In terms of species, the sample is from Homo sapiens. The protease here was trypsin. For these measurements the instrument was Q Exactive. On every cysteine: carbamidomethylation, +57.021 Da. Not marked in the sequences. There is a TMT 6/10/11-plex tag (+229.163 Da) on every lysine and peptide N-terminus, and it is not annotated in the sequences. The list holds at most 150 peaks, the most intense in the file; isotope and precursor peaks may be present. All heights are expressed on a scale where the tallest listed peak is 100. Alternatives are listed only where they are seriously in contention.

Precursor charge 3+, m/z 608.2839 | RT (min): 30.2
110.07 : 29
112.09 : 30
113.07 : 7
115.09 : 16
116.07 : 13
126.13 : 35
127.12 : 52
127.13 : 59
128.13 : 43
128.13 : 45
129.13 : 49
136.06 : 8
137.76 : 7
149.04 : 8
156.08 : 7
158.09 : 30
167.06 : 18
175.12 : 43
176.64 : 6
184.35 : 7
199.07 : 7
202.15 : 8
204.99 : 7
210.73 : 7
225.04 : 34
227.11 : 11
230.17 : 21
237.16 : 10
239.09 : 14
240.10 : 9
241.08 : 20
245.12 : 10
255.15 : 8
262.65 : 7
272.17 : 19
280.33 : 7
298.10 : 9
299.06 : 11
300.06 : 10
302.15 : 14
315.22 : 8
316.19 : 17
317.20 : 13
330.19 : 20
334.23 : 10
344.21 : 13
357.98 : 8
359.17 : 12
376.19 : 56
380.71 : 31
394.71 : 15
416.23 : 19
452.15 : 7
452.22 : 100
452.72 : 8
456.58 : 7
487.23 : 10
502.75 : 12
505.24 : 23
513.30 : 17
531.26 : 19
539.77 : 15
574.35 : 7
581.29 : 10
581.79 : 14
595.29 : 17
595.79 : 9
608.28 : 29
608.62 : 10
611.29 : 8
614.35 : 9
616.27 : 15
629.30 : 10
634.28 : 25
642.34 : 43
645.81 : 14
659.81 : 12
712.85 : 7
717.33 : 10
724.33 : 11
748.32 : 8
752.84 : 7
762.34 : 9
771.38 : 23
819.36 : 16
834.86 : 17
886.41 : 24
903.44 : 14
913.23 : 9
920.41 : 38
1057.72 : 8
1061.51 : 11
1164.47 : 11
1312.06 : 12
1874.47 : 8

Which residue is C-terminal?
Arginine, written R.

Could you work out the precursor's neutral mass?
1821.830 Da. Working: subtract the proton mass 1.00728 from the m/z, then multiply by 3.

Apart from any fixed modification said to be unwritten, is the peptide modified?
The answer is no.

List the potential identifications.
SRGEEDTGQEEGGSR, 99%

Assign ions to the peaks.
175.12	y1
376.19	y4
505.24	y5
634.28	y6
762.34	y7
819.36	y8
920.41	y9
1164.47	y11
317.20	b1
237.16	b2^2+
330.19	b4^2+
394.71	b5^2+
903.44	b6
452.22	b6^2+
502.75	b7^2+
1061.51	b8
531.26	b8^2+
595.29	b9^2+
659.81	b10^2+
724.33	b11^2+
752.84	b12^2+
158.09	y1-NH3
245.12	y2-NH3
302.15	y3-NH3
359.17	y4-NH3
487.23	y5-H2O
616.27	y6-H2O
513.30	b3-NH3
642.34	b4-NH3
771.38	b5-NH3
886.41	b6-NH3
608.28	p^3+
112.09	immonium R-NH3
230.17	whole tag
126.13	tag reporter
127.12	tag reporter
127.13	tag reporter
128.13	tag reporter
128.13	tag reporter
129.13	tag reporter
452.72	b6^2+ iso1
595.79	b9^2+ iso1
608.62	p^3+ iso1

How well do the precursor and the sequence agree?
Calculated m/z: 608.2837; error: +0.4 ppm.

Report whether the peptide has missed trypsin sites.
1, on the C-terminal side of R2.